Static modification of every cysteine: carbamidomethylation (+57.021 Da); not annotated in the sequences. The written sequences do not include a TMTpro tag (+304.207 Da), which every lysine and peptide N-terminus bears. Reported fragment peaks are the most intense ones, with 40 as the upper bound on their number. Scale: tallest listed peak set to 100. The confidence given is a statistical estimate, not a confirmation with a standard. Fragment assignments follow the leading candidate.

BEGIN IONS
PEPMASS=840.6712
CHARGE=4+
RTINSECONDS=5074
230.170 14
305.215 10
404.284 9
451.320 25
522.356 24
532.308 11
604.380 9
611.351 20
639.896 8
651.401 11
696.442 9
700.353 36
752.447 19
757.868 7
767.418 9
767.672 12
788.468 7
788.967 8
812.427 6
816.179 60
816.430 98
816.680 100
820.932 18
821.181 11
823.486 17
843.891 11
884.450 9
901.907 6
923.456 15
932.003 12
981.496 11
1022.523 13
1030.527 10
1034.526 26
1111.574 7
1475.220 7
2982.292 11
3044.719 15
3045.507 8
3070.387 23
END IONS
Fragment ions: 305.215 (whole tag), 404.284 (b1), 451.320 (y1), 604.380 (b5++), 611.351 (y2), 639.896 (b6++), 696.442 (b7++), 700.353 (y9++), 757.868 (y10++), 788.468 (b9-H3PO4++), 788.967 (b9-H3PO4++ isotope), 816.179 (precursor-H3PO4++++), 816.430 (precursor-H3PO4++++ isotope), 816.680 (precursor-H3PO4++++ 2nd isotope), 843.891 (y12++), 932.003 (b12-H3PO4++), 981.496 (y6)
Peptide candidates:
1) VLKEEALS[+79.9663]DGDDFRDSPADCK (high, 98%)
Modified residues: phosphorylation on S8
Monoisotopic mass: 3358.6574 Da
Precursor error: -0.5 ppm
Bond coverage: 10 of 20
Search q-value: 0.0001
Protein match: DNA repair protein complementing XP-C cells homolog (Xpc, P51612)
Residues: 86-106
Organism: Mus musculus
Order not fixed by the main ion series: L2-E5, S8-D9, G10-D11, F13-D15, S16-D19

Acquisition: The origin of the sample is Mus musculus. Sample details: material: whole brain; time: postnatal day 21; extract: phosphopeptide immunoaffinity enrichment. Digest: trypsin. These are HCD spectra acquired on Orbitrap Fusion.